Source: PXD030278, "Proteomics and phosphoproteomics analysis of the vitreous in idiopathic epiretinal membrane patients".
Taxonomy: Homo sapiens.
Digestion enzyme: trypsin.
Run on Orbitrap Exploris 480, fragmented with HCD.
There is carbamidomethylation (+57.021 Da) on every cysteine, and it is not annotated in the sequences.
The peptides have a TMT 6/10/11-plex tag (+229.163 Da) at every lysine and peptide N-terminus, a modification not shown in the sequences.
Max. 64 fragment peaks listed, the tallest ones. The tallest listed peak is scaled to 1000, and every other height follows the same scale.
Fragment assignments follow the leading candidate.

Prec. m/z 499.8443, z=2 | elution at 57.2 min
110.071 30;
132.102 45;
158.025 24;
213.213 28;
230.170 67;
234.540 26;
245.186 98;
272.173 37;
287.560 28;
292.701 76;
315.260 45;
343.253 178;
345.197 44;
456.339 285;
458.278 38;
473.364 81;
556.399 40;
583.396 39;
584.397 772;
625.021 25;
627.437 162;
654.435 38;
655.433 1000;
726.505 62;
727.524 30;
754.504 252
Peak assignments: {"y1 +I": 132.102, "y2 +I": 245.186, "b1 +L": 343.253, "b2 +L": 456.339, "b3 +Q": 584.397, "b4 +A": 655.433, "b5 +V": 754.504, "a1": 315.260, "a3": 556.399, "a4": 627.437, "a5": 726.505, "tag ion": 230.170}
Match: LLQAVII - very low; alternatively LLQAVLL - very low; alternatively ILQAVLL - very low; alternatively LIQAVLL - very low
Leucine and isoleucine cannot be told apart here.
Observed mass: 997.674 Da